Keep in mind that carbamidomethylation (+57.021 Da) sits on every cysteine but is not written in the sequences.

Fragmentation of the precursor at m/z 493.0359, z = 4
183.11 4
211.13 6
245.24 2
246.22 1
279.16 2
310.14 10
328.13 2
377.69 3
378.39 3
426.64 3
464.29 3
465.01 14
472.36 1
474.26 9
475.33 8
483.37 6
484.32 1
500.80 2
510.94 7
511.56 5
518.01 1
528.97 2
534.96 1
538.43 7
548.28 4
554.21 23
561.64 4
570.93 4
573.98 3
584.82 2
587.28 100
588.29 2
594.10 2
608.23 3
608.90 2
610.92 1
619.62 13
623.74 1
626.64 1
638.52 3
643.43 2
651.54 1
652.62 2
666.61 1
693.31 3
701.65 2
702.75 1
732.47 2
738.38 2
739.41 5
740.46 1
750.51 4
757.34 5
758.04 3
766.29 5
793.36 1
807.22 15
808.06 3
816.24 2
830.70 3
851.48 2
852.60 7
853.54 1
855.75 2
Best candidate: [Delta:H(2)C(2)]-LAVEAGRLSYEAGRIPLK [80%]
Measured neutral mass: 1968.114 Da
Annotation: 587.28 y16+++, 554.21 y15+++, 807.22 b15++, 310.14 b3, 211.13 b2, 183.11 a2, 750.51 b14++, 830.70 y15++

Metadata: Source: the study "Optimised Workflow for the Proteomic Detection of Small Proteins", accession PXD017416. Sample origin: Bacillus subtilis subsp. subtilis str. 168. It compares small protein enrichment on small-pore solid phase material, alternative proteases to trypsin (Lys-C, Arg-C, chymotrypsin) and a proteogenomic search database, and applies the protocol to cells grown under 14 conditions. Experimental condition: strain: 168 trp+; material: cells (intracellular proteins); extract: Lys-C digest; method: LTQ Orbitrap Elite, CID. The digest was prepared with trypsin. Peptide fragmentation: CID. Fragments were measured at unit resolution, so match them within 0.5 m/z.